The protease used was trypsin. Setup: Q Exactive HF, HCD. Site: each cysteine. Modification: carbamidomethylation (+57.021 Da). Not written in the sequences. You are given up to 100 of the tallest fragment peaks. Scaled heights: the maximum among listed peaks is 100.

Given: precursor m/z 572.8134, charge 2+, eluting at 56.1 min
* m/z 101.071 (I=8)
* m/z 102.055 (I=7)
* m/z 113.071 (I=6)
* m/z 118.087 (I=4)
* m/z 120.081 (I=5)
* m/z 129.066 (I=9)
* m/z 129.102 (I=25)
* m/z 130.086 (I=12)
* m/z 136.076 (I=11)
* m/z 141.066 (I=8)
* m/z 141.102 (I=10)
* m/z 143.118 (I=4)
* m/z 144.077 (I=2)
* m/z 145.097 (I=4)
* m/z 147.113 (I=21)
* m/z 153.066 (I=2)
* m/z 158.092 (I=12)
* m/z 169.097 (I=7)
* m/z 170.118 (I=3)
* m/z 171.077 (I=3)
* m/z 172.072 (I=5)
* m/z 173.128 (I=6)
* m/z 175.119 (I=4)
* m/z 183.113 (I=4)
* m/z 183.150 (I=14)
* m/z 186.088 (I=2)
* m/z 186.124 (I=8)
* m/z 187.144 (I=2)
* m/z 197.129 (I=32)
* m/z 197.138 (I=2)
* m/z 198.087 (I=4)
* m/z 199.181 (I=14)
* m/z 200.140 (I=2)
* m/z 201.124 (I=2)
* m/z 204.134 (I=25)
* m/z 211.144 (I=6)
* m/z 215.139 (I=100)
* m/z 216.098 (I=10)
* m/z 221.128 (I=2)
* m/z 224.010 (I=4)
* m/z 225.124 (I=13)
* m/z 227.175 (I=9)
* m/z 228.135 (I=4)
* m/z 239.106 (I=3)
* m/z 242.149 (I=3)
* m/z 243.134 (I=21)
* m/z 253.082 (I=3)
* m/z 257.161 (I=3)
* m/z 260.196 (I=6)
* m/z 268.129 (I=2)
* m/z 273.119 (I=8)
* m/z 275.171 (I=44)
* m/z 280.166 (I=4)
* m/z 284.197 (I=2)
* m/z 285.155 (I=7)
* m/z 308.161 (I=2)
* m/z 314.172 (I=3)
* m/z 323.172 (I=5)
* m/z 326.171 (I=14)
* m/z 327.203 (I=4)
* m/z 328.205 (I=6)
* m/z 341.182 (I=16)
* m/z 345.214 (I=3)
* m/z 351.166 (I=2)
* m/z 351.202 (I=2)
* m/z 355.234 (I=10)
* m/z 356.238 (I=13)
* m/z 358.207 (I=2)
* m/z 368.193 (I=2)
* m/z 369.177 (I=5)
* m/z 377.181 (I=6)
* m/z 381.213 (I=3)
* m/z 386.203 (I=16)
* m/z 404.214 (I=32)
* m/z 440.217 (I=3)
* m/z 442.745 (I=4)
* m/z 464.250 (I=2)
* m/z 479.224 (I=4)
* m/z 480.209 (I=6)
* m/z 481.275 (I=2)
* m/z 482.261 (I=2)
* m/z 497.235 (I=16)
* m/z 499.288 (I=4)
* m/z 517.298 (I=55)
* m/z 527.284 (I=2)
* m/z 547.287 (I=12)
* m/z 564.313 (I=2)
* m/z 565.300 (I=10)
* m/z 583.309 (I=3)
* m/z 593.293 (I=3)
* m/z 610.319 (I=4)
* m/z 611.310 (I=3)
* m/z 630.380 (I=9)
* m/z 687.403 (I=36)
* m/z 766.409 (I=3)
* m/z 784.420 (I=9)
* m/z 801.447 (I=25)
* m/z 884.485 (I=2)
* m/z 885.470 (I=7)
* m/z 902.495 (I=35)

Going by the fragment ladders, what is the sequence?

Precursor neutral mass is 1143.612 Da (m/z 572.8134, charge state 2+).

Reading from the C-terminal end, the y series starts at water plus a proton (19.018):
y1 147.113: +128.095 = K
y2 204.134: +57.021 = G
y3 275.171: +71.037 = A
y4 404.214: +129.043 = E
y5 517.298: +113.084 = L/I
y6 630.380: +113.082 = L/I
y7 687.403: +57.023 = G
y8 801.447: +114.044 = N
y9 902.495: +101.048 = T
From the last y ion to the whole peptide (MH+): 242.12 = possibly E + L/I, or K + N (order not shown)

Combined: <gap 242.12>TNGLLEAGK. These steps give only the mass of each gap. I and L are not distinguished.

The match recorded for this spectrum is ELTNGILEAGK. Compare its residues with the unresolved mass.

242.12: EL, 242.127 by calculation
Peptide mass: 1143.614 Da (calculated).

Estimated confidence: 99%
Annotation:
101.071: int. AG-CO
102.055: a1
129.066: int. AG
129.102: y1-H2O
130.086: y1-NH3
144.077: int. NG-CO
147.113: y1
172.072: int. NG
186.124: y2-H2O
198.087: int. TN-H2O
199.181: int. IL-CO
204.134: y2
215.139: a2
216.098: int. TN
225.124: b2-H2O
227.175: int. IL
243.134: b2
257.161: y3-H2O
273.119: int. TNG
275.171: y3
284.197: int. GIL
285.155: int. NGI
314.172: int. LEA
326.171: b3-H2O
386.203: y4-H2O
404.214: y4
440.217: b4-H2O
442.745: y9-H2O++
497.235: b5-H2O
499.288: y5-H2O
517.298: y5
610.319: b6-H2O
630.380: y6
687.403: y7
784.420: y8-NH3
801.447: y8
884.485: y9-H2O
885.470: y9-NH3
902.495: y9